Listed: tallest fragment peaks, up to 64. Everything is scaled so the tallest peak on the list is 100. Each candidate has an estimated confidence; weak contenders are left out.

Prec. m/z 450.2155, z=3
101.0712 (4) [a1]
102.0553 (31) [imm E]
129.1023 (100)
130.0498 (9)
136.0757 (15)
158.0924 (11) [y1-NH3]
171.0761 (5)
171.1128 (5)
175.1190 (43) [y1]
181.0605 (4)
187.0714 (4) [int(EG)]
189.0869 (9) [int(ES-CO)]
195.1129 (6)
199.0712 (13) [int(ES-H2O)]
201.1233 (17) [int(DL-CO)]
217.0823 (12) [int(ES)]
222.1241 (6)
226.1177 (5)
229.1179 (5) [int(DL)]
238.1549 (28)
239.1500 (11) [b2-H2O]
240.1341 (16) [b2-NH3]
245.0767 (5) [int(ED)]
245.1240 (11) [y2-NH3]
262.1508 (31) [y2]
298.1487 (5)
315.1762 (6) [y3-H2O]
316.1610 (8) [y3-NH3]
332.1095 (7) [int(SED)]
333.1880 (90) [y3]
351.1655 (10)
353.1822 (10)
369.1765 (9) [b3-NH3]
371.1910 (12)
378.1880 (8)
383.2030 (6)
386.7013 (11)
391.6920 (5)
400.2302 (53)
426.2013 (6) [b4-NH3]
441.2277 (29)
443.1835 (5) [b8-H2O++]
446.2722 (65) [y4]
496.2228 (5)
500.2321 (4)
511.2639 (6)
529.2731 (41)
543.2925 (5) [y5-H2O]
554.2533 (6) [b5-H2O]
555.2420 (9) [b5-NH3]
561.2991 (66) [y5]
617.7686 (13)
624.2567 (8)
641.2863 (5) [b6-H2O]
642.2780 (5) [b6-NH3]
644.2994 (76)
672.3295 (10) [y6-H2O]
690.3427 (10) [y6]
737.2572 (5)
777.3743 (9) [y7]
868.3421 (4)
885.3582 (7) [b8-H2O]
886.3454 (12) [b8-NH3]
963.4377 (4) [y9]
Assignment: QKEGESEDLASR - 99%
Mods: none; Formula: C53H89N17O24; Calculated monoisotopic mass: 1347.6266 Da; Precursor mass error: -1.5 ppm; Share of listed intensity explained: 53%; Backbone bonds with an ion: 8 of 11; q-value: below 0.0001; Protein match: Golgin subfamily A member 2 (GOLGA2, Q08379); Residues: 246-257; Protein's organism: Homo sapiens; Order taken from the database: Q1-E3, G4-E5

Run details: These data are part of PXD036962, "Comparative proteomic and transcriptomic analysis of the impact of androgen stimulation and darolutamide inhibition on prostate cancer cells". Source species: Homo sapiens. Experimental condition: strain: VCaP; material: prostate cancer cell line. The sample was digested using trypsin. Precursors were fragmented using HCD; instrument: Q Exactive Plus.